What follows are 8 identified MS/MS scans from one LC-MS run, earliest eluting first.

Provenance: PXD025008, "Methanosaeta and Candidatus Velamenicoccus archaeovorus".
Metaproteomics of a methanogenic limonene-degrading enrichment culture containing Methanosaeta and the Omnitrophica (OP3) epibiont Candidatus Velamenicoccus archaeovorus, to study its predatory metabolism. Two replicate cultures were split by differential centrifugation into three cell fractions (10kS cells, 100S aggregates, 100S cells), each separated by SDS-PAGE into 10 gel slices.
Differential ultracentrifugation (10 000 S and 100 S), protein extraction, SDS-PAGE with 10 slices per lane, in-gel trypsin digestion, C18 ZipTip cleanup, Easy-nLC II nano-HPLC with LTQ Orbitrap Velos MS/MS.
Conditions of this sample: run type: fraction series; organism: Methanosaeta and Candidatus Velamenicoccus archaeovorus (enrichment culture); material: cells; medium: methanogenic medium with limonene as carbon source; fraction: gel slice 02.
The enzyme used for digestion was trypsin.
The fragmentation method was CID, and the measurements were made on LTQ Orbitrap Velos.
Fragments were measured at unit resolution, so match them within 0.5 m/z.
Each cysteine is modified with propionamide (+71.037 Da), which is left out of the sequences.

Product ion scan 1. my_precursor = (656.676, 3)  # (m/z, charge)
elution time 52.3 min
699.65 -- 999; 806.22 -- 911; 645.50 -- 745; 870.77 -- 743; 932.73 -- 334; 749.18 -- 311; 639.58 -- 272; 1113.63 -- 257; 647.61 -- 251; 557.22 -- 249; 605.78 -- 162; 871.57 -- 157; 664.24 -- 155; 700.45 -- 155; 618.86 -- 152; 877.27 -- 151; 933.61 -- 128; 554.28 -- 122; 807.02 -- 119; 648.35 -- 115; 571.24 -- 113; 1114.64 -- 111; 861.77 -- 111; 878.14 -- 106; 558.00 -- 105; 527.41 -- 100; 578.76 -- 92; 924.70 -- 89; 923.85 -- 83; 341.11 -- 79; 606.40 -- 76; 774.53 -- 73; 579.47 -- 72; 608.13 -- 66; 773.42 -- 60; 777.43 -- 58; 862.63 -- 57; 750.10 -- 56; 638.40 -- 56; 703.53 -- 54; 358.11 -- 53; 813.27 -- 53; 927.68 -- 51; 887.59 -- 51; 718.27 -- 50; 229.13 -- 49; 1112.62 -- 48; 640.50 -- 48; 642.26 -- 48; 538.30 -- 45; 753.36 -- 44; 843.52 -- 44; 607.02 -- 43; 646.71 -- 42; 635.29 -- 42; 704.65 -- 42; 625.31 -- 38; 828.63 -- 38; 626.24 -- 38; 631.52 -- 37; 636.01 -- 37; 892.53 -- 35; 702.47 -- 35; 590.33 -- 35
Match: NNENVAGLYSELHPAVLK
How sure: almost certain, 99%
Explained intensity: 44% | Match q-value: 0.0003
Matched peaks:
y5	527.41
y7 +LH	777.43
y10++ +YSE	578.76
y11++ +L	635.29
y13++ +AG	699.65
y14++ +V	749.18
y15++ +N	806.22
y16++ +E	870.77
y17++ +N	927.68
y17+++	618.86
b2 +NN	229.13
b3 +E	358.11
b5 +NV	571.24
b6 +A	642.26
b5-NH3	554.28
b6-NH3	625.31
y6 or y12++	664.24

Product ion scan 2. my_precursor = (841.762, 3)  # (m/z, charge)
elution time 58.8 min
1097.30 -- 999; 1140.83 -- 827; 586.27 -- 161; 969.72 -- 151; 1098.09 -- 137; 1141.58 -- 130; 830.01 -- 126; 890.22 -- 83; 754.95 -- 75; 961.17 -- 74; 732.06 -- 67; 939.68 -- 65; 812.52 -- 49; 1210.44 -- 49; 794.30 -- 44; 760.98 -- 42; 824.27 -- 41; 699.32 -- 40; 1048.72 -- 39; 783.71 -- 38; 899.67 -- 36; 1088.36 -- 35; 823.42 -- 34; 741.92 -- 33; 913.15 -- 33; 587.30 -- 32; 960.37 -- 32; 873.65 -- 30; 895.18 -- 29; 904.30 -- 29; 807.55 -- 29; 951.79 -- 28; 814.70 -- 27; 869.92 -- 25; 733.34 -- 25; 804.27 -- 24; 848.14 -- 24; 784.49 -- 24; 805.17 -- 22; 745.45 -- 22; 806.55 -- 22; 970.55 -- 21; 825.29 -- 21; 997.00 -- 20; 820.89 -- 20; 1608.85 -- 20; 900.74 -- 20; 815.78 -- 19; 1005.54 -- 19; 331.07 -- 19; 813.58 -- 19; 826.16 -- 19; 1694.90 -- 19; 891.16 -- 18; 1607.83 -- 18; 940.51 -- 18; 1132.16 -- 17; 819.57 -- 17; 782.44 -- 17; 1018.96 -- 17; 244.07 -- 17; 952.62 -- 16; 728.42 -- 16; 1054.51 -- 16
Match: NESPSMVVLTNSHDLSLLPPASSK
How sure: highly likely, 90%
Explained intensity: 62% | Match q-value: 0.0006
Matched peaks:
y6	586.27
y8 +LL	812.52
y9 +S	899.67
y14++	733.34
y17++ +VLT	890.22
y18++ +V	939.68
y20++ +SM	1048.72
y21++ +P	1097.30
y22++ +S	1140.83
y22+++	760.98
b2 +NE	244.07
b3 +S	331.07
b7	745.45
b17++	913.15
b18++ +L	969.72
y6 13C	587.30
y8 13C	813.58
y9 13C	900.74

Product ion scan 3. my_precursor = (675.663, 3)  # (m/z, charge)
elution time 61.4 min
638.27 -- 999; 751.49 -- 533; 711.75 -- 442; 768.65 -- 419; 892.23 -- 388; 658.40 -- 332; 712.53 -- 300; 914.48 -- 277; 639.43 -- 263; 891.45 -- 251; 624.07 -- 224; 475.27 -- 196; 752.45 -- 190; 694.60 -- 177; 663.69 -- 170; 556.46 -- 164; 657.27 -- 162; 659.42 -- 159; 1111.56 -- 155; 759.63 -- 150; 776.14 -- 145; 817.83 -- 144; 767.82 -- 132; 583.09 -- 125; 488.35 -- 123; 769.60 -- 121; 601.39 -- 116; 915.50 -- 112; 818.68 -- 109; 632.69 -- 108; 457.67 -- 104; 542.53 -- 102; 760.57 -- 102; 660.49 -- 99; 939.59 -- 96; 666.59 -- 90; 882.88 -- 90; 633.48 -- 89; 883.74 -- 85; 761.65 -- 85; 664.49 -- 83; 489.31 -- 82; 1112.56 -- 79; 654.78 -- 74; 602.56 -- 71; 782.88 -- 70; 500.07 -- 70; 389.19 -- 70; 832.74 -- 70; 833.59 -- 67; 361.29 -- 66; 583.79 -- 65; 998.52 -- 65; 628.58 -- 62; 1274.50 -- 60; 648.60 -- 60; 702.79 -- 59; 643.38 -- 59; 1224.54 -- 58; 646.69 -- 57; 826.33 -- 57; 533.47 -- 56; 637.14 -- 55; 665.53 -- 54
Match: LEKYEGYDLYLYNWR
How sure: almost certain, 99%
Explained intensity: 40% | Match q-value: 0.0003
Matched peaks:
y2 +WR	361.29
y3 +N	475.27
y4 +Y	638.27
y5 +L	751.49
y6 +Y	914.48
y13++	892.23
b8	998.52
b9 +L	1111.56
b9++	556.46
b10 +Y	1274.50
b11++ +L	694.60
b12++ +Y	776.14
y4 13C	639.43
y5 13C	752.45
y6 13C	915.50
b9 13C	1112.56

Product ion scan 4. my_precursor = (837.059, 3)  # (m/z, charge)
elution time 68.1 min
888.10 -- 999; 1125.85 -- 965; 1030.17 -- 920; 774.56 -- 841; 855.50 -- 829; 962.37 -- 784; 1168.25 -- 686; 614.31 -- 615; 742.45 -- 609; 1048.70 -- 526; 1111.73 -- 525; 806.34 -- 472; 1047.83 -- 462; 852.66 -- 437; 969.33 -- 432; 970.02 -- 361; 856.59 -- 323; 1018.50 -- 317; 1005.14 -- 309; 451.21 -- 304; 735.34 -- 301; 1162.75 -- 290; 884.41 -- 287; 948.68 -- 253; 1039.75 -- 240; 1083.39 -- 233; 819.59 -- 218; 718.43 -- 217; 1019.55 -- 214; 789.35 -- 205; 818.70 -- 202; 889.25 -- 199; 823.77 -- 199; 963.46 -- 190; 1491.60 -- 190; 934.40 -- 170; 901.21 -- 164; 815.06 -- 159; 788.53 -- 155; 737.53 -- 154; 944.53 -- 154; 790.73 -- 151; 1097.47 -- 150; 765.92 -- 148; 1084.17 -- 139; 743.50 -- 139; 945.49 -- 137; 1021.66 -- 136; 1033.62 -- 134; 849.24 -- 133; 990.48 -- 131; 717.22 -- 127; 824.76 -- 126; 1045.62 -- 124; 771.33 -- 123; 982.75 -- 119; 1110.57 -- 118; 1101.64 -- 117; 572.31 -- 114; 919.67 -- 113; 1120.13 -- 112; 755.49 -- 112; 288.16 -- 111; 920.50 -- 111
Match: NADLSAYAGVNDGDQYLQYYIR
How sure: almost certain, 99%
Explained intensity: 69% | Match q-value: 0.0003
Matched peaks:
y2 +IR	288.16
y3 +Y	451.21
y4 +Y	614.31
y5 +Q	742.45
y6 +L	855.50
y7 +Y	1018.50
y12++	774.56
y13++ +V	823.77
y14++ +G	852.66
y15++ +A	888.10
y16++ +Y	969.33
y17++ +A	1005.14
y18++ +S	1048.70
y20++ +DL	1162.75
b6	572.31
b7 +Y	735.34
b8 +A	806.34
b10 +GV	962.37
b15	1491.60
b17++ +YL	884.41
b18++ +Q	948.68
b19++ +Y	1030.17
b20++ +Y	1111.73
b21++ +I	1168.25
y13-H2O++	815.06
b8-NH3	789.35
b10-H2O	944.53
b15-H2O++	737.53
a10	934.40
y11++ or b7-H2O	717.22
y5 13C	743.50
y6 13C	856.59
b10 13C	963.46
y7 13C	1019.55

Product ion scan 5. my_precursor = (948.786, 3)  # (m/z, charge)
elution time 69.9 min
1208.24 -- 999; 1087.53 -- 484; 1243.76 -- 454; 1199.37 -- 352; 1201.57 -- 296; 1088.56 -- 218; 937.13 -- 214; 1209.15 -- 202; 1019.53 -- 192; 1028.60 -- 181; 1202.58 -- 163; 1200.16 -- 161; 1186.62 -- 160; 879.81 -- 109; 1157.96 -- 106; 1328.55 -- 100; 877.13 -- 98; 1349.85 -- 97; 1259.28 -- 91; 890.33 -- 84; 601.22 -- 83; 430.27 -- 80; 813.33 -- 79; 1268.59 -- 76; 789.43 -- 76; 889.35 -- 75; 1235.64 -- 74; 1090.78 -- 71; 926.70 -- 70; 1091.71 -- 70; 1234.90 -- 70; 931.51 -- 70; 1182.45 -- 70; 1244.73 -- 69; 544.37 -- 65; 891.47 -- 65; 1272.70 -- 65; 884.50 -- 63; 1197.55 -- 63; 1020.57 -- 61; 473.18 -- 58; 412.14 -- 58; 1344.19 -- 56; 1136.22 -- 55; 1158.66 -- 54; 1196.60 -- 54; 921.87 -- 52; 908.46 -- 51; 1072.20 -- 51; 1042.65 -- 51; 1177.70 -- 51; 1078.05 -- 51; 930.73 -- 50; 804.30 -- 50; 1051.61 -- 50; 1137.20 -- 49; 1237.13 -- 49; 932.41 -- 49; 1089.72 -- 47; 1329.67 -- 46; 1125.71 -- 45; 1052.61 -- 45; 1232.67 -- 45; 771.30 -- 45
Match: SATVAPYVGFVYSETANPTGMEVYYK
How sure: highly likely, 90%
Explained intensity: 61% | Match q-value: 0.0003
Matched peaks:
y3 +YYK	473.18
y7	889.35
y9 +PT	1087.53
y10 +N	1201.57
y10++	601.22
y11 +A	1272.70
y15++	877.13
y16++ +V	926.70
y18++ +GF	1028.60
y19++ +V	1078.05
y21++ +PY	1208.24
y22++ +A	1243.76
b5	430.27
b8 +PYV	789.43
b17++	879.81
b23++	1186.62
b25++ +YY	1349.85
y18-H2O++	1019.53
y21-H2O++	1199.37
b5-H2O	412.14
b24-H2O++	1259.28
y9 13C	1088.56
y10 13C	1202.58

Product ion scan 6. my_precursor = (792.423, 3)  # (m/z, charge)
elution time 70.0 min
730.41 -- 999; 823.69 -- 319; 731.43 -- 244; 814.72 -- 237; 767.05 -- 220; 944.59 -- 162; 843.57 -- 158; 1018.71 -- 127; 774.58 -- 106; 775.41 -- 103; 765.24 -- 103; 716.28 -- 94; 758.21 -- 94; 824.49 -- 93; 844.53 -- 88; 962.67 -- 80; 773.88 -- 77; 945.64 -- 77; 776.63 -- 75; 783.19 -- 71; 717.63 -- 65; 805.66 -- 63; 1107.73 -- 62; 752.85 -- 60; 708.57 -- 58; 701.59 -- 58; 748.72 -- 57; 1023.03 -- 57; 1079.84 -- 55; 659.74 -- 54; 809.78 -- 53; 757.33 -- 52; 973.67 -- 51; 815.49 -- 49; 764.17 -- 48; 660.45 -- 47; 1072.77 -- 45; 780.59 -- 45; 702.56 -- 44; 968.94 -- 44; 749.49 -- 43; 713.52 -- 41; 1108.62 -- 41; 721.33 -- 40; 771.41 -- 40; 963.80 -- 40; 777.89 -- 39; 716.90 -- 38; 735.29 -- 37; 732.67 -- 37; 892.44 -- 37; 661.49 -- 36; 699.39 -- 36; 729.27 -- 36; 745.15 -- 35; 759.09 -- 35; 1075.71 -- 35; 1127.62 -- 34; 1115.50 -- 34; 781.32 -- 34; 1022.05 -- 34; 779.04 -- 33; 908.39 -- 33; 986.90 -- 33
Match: KIMVTSALEVMDLTLPETANAK
How sure: almost certain, 99%
Explained intensity: 43% | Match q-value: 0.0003
Matched peaks:
y7	730.41
y8 +L	843.57
y9 +T	944.59
b6	660.45
b9 +ALE	973.67
b13++	716.28
b14++ +T	767.05
b15++ +L	823.69
b15-H2O++ or y15-NH3++	814.72
y9 13C	945.64

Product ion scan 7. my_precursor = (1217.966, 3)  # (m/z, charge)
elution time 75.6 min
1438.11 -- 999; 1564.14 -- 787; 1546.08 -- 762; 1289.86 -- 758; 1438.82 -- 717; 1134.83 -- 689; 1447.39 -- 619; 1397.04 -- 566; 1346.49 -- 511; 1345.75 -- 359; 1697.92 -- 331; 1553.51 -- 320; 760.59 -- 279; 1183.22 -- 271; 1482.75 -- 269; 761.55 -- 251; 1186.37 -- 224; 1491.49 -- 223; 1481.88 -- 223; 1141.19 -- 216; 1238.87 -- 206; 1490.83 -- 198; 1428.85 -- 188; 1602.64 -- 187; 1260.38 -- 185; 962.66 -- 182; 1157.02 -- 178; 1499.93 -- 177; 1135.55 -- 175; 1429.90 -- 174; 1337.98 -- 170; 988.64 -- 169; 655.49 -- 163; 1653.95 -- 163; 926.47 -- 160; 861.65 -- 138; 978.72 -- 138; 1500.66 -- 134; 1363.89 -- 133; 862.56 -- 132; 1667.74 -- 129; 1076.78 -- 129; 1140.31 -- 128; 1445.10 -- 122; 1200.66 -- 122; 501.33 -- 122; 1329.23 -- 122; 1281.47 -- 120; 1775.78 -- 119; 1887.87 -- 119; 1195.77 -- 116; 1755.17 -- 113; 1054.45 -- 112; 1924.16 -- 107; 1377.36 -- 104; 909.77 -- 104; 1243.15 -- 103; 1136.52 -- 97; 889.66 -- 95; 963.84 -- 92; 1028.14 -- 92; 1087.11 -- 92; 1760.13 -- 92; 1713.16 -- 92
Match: TNPTIQPILGVFYDNNLVDFTDVITTPTNTSIK
How sure: highly likely, 90%
Explained intensity: 33% | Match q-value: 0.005
Matched peaks:
y7	760.59
y8 +T	861.65
y9 +T	962.66
y12 +DVI	1289.86
y21++	1186.37
y24++ +GVF	1337.98
b6	655.49
b9 +PIL	978.72
b11 +GV	1134.83
b13 +FY	1445.10
b24++	1345.75
b28++	1546.08
b26-H2O++	1438.11
y9 13C	963.84

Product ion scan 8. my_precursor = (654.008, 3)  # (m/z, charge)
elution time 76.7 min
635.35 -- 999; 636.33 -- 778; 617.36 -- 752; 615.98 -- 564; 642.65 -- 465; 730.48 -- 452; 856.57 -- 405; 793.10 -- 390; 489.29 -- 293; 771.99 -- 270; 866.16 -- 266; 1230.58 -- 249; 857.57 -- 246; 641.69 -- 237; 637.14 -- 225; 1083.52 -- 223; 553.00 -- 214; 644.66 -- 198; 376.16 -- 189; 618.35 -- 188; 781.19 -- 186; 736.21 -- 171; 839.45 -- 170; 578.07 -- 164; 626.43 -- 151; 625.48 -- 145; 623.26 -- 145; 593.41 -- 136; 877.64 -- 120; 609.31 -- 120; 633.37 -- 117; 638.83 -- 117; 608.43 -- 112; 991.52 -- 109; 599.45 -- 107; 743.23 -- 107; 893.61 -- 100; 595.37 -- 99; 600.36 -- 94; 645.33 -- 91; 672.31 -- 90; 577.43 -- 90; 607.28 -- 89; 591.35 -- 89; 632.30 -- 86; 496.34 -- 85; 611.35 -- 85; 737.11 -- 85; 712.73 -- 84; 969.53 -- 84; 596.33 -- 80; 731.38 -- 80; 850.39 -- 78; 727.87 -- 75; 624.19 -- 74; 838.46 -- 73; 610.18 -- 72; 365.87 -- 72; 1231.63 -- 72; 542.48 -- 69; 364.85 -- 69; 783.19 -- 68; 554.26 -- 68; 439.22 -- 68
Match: NDGLDDLILNFLQLNSR
How sure: almost certain, 99%
Explained intensity: 43% | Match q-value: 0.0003
Matched peaks:
y3 +NSR	376.16
y4 +L	489.29
y5 +Q	617.36
y6 +L	730.48
y6++	365.87
y7 +F	877.64
y7++	439.22
y8 +N	991.52
y8++	496.34
y9++ +L	553.00
y10++ +I	609.31
y13++ +DDL	781.19
y15++ +GL	866.16
b7	743.23
b9 +IL	969.53
b10 +N	1083.52
b10++	542.48
b11 +F	1230.58
b11++	615.98
b12++ +L	672.31
b14++ +QL	793.10
b16++ +NS	893.61
b8-H2O	838.46
y5 13C	618.35
y6 13C	731.38
b11 13C	1231.63